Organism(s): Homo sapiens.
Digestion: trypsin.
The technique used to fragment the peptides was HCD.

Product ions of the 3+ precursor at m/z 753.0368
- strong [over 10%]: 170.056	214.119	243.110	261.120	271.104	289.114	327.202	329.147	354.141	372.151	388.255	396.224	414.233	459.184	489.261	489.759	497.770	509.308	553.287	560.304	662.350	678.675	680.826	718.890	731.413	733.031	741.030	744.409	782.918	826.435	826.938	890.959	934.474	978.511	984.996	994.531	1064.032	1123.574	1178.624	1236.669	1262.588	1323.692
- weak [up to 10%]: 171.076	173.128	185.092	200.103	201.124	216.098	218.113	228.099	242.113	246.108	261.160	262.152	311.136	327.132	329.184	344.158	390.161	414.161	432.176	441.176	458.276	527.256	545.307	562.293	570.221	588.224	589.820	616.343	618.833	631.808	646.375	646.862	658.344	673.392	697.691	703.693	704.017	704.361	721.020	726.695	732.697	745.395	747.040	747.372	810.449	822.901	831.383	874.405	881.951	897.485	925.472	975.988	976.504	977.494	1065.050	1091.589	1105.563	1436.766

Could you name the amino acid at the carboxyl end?
Lysine, written K.

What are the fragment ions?
170.056 [b2-H2O], 173.128 [internal LS-CO], 185.092 [internal PS], 201.124 [internal LS], 216.098 [internal SGA], 261.120 [a3], 271.104 [b3-H2O], 289.114 [b3], 329.184 [internal SGAL], 372.151 [b4-H2O], 388.255 [y3], 390.161 [b4], 459.184 [b5-H2O], 489.261 [y9-NH3^2+], 497.770 [y9^2+], 553.287 [y10-H2O^2+], 560.304 [y5], 562.293 [y10^2+], 588.224 [b6-H2O], 618.833 [y11^2+], 662.350 [y12^2+], 673.392 [y6], 718.890 [y13^2+], 745.395 [y14-H2O^2+], 747.040 [prec-H2O^3+], 747.372 [prec-H2O^3+ M+1], 782.918 [y15^2+], 810.449 [y7], 826.435 [y16^2+], 826.938 [y16^2+ M+1], 881.951 [y17-H2O^2+], 890.959 [y17^2+], 897.485 [y8], 925.472 [y18-H2O^2+], 934.474 [y18^2+], 975.988 [y19-H2O^2+], 977.494 [y9-NH3], 984.996 [y19^2+], 994.531 [y9], 1064.032 [y21^2+], 1105.563 [y10-H2O], 1123.574 [y10], 1236.669 [y11], 1323.692 [y12], 1436.766 [y13]

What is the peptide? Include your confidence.
[Carbamyl]-SGTTSESGALSLEPSHIGDLQK
Match probability: 99%

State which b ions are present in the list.
b3 and b4.

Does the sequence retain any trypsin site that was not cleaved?
None.